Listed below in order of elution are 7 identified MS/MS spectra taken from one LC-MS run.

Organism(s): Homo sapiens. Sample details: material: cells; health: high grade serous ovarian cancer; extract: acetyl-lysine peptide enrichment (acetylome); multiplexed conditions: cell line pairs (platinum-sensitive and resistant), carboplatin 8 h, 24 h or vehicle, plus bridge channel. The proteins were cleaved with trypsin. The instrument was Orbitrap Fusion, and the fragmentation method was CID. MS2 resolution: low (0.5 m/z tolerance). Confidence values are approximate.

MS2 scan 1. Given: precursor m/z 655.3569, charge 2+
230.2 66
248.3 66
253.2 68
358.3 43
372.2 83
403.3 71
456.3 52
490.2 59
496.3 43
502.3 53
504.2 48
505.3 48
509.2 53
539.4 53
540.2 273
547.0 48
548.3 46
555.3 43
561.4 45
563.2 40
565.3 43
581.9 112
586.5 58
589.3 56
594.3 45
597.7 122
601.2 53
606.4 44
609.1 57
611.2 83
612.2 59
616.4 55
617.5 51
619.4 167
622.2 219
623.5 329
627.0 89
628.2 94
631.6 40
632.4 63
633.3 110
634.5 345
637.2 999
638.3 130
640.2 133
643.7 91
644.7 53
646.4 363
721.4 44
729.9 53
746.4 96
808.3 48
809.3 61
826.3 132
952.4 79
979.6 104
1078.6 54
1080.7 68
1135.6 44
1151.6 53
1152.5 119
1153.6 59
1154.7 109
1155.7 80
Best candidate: [+229.1629]-GAGSSGYK[+42.0106]VGR [90%]
Monoisotopic mass: 1308.6989 Da; From protein: Forkhead box protein K2 (FOXK2, Q01167); Residues: 216-226
Peak assignments:
* 358.3 = b2
* 502.3 = b4
* 561.4 = a5
* 589.3 = b5
* 628.2 = b6-H2O
* 721.4 = y6
* 808.3 = y7
* 809.3 = b7
* 952.4 = y9
* 979.6 = b8
* 1078.6 = b9
* 1135.6 = b10

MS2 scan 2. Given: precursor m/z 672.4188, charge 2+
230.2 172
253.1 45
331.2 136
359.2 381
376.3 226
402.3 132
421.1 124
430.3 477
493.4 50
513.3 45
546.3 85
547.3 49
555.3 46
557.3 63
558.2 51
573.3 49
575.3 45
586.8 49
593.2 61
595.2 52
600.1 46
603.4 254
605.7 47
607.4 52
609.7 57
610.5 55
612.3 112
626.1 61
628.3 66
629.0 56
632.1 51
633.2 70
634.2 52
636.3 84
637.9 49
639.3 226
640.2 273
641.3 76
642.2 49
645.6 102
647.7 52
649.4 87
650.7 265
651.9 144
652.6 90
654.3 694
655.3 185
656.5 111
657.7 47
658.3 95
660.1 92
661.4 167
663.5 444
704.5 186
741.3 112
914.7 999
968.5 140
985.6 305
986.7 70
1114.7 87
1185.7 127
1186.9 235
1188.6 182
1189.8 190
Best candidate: [+229.1629]-EAPLTGK[+42.0106]K[+229.1629] [98%]
Monoisotopic mass: 1342.8226 Da; From protein: Protein KRI1 homolog (KRI1, Q8N9T8); Residues: 469-476
Peak assignments:
* 331.2 = a1
* 359.2 = b1
* 376.3 = y1
* 402.3 = a2
* 430.3 = b2
* 493.4 = y7^2
* 546.3 = y2
* 603.4 = y3
* 640.2 = b4
* 641.3 = b4+i
* 663.5 = prec-H2O^2
* 704.5 = y4
* 741.3 = b5
* 914.7 = y6
* 968.5 = b7
* 985.6 = y7
* 986.7 = y7+i

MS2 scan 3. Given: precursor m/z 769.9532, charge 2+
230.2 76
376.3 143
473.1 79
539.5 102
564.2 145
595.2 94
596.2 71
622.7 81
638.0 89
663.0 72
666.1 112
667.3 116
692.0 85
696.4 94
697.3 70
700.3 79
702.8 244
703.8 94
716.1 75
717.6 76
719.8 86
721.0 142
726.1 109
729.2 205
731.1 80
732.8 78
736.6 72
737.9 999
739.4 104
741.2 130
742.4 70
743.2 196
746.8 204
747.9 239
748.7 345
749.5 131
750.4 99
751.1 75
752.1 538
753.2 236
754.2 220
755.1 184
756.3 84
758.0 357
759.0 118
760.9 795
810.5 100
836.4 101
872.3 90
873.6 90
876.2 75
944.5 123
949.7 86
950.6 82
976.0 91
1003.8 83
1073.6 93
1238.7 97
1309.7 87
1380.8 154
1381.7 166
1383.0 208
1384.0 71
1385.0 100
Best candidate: [+229.1629]-ASNGK[+42.0106]FVTSK[+229.1629] [90%]
Monoisotopic mass: 1537.8870 Da; From protein: Fascin (FSCN1, Q16658); Residues: 349-358
Peak assignments:
* 376.3 = y1
* 564.2 = y3
* 729.2 = b5
* 760.9 = prec-H2O^2
* 810.5 = y5
* 876.2 = b6
* 1238.7 = y9

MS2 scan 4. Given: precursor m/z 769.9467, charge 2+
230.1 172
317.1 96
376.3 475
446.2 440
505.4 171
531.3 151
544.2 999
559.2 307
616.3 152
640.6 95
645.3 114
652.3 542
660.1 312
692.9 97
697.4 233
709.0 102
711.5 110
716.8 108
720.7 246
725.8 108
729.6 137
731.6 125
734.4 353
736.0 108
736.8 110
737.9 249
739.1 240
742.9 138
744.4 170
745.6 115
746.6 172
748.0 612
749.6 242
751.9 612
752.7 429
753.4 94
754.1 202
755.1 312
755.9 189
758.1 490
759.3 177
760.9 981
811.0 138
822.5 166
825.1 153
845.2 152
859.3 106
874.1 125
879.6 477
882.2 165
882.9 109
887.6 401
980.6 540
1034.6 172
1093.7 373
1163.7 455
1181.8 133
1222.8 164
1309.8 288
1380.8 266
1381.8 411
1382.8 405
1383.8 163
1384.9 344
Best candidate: [+229.1629]-SELTGK[+42.0106]FEK[+229.1629] [99%]
Monoisotopic mass: 1537.8758 Da; From protein: Annexin A5 (ANXA5, P08758); Residues: 71-79
Peak assignments:
* 317.1 = b1
* 376.3 = y1
* 446.2 = b2
* 505.4 = y2
* 531.3 = a3
* 559.2 = b3
* 652.3 = y3
* 760.9 = prec-H2O^2
* 822.5 = y4
* 879.6 = y5
* 887.6 = b6
* 980.6 = y6
* 1034.6 = b7
* 1093.7 = y7
* 1163.7 = b8
* 1222.8 = y8

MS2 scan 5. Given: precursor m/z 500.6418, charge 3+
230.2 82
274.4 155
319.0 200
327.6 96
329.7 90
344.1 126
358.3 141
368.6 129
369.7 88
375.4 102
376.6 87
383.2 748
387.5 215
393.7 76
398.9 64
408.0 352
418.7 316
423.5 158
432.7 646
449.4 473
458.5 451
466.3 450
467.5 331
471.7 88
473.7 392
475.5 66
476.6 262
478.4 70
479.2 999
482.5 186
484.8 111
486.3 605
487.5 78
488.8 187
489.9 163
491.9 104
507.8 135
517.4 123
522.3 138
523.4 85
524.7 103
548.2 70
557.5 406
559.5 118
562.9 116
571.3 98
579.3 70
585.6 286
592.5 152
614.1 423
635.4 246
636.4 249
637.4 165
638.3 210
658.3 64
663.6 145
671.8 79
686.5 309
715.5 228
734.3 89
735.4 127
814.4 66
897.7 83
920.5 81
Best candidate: [+229.1629]-NVGSAGVTVVIVR [90%]
Monoisotopic mass: 1498.9034 Da; From protein: Phosphoserine aminotransferase (PSAT1, Q9Y617); Residues: 201-213
Peak assignments:
* 274.4 = y2
* 344.1 = y6^2 or b1
* 358.3 = b6^2
* 387.5 = y3
* 393.7 = y7^2
* 398.9 = b7-H2O^2
* 408.0 = b7^2
* 449.4 = b8-H2O^2
* 458.5 = b8^2
* 486.3 = y4
* 487.5 = y4+i
* 557.5 = b10^2
* 579.3 = y12^2
* 585.6 = y5
* 614.1 = b11^2
* 658.3 = b5
* 663.6 = b12^2
* 686.5 = y6
* 715.5 = b6
* 814.4 = b7

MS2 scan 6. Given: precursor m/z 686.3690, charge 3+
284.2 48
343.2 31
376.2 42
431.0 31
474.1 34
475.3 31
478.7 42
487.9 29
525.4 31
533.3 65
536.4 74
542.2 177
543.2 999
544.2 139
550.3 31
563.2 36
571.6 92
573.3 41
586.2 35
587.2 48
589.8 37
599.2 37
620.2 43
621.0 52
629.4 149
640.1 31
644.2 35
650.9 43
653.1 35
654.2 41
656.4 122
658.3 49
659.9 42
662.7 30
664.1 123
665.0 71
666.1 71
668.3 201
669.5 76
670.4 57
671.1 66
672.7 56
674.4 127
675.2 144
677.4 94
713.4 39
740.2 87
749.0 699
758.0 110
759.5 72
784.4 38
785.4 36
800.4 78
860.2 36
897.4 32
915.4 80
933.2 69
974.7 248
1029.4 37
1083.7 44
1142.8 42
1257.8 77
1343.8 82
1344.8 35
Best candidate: [+229.1629]-VMLGETNPADSK[+42.0106]PGTIR [99%]
Monoisotopic mass: 2056.0826 Da
Peak assignments:
* 525.4 = y5-H2O
* 536.4 = b8^2
* 542.2 = y10^2
* 543.2 = y5
* 544.2 = y5+i
* 571.6 = b9^2
* 573.3 = b3
* 599.2 = y11^2
* 629.4 = b10^2
* 664.1 = b11-H2O^2
* 713.4 = y6
* 749.0 = b12-H2O^2
* 758.0 = b12^2
* 759.5 = b5
* 800.4 = y7
* 915.4 = y8
* 974.7 = b7
* 1083.7 = y10
* 1142.8 = b9
* 1257.8 = b10

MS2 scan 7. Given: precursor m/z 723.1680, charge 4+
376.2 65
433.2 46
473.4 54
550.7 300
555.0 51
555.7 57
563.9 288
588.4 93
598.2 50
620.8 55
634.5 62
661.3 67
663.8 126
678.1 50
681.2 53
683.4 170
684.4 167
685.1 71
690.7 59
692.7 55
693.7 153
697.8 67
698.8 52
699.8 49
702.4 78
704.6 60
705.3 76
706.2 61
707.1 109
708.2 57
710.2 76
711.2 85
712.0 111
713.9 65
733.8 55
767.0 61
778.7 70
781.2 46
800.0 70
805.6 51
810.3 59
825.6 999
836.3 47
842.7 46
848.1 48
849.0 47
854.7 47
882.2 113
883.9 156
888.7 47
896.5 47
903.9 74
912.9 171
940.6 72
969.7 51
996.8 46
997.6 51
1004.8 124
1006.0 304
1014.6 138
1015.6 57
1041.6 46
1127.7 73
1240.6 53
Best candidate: [+229.1629]-VLLDDDNLLPLLHLTIEYHGK[+229.1629] [99%]
Monoisotopic mass: 2888.6417 Da; From protein: Gamma-tubulin complex component 4 (TUBGCP4, Q9UGJ1); Residues: 403-423
Peak assignments:
* 376.2 = y1
* 433.2 = y2
* 550.7 = y12^3
* 588.4 = y13^3
* 663.8 = y9^2
* 825.6 = y12^2
* 882.2 = y13^2
* 1006.0 = b16-H2O^2 or b16-NH3^2
* 1014.6 = b7 or b16^2
* 1127.7 = b8
* 1240.6 = b9